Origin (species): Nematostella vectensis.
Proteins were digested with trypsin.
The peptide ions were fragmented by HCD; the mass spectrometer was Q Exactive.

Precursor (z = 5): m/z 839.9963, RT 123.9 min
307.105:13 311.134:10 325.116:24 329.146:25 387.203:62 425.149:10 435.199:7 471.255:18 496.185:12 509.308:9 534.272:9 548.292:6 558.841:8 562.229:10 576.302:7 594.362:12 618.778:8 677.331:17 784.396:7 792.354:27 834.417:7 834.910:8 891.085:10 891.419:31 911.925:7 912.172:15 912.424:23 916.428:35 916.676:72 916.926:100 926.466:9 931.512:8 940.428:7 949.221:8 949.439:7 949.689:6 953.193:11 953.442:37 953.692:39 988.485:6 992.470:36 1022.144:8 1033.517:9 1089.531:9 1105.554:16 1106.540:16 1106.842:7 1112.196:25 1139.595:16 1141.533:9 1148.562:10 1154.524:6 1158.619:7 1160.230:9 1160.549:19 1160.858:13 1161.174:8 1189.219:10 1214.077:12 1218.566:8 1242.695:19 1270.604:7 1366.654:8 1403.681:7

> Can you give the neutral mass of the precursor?
First m/z − 1.00728, then × 5: 4194.945 Da.

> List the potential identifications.
SWIFPSGSPSSGEAEHLMTEVDKNKDNFLTVDEIMER, almost certain

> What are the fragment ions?
- 329.146: internal-PSGS
- 387.203: b(3)
- 435.199: y(3)
- 534.272: b(4)
- 548.292: y(4)
- 677.331: y(5)
- 792.354: y(6)
- 891.419: y(7)
- 926.466: y(15)++
- 992.470: y(8)
- 1033.517: y(17)++
- 1089.531: y(18)-NH3++
- 1105.554: y(9)
- 1112.196: y(29)+++
- 1148.562: y(19)++
- 1189.219: y(32)+++
- 1214.077: y(20)++
- 1270.604: y(21)++
- 1366.654: y(11)
- 1403.681: y(23)++

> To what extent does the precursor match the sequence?
Calc. m/z 839.9976, error -1.5 ppm.

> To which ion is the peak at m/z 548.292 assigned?
The peak at m/z 548.292 comes from y(4), that is, the last 4 residues (IMER), charge 1+.